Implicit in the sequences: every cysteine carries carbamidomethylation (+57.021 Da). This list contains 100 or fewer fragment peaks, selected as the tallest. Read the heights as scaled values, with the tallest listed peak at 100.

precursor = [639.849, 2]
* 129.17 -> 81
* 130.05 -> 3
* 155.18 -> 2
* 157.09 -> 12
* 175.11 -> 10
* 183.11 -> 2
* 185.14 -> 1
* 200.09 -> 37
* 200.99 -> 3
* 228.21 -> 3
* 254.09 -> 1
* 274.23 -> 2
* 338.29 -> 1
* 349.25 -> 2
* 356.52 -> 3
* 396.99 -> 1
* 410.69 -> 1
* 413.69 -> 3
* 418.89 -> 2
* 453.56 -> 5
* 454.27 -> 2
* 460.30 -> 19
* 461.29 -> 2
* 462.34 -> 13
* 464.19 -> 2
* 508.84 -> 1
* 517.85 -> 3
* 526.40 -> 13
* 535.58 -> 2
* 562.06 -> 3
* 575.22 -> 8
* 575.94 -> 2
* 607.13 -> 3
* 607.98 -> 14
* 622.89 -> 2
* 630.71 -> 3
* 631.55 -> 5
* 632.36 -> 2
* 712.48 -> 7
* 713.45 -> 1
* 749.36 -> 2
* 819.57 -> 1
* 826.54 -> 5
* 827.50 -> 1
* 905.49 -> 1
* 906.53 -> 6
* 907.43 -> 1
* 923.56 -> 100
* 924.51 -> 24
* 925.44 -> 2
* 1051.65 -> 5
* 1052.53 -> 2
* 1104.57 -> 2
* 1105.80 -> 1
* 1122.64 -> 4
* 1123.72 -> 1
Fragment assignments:
923.56: y8
129.17: a2
200.09: a3
924.51: y8 M+1
460.30: y4
462.34: y8^2
526.40: y9^2
157.09: b2
175.11: y1
575.22: y5
712.48: y6
1051.65: y9
826.54: y7
1122.64: y10
562.06: y10^2
413.69: y7^2
228.21: b3
461.29: y4 M+1
1052.53: y9 M+1
827.50: y7 M+1
713.45: y6 M+1
1123.72: y10 M+1
Putative peptide: GVAKPNHDSVVR
Conf.: 0.99
Alternatives: none
Calculated monoisotopic mass: 1277.6840 Da | Bonds covered: 8 of 11 | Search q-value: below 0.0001 | Organism: Mycolicibacterium smegmatis | Order not shown by the fragments: G1-V2, S9-V11

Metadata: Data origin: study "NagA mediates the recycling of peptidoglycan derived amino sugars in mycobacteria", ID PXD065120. Origin (species): Mycolicibacterium smegmatis. Experimental condition: material: whole cells; medium: Middlebrook 7H9; time: mid-exponential phase (OD600 0.8); genotype: wild type. Proteins were proteolysed with trypsin. Instrument: Orbitrap Fusion. Expect fragment mass errors of up to 0.5 m/z.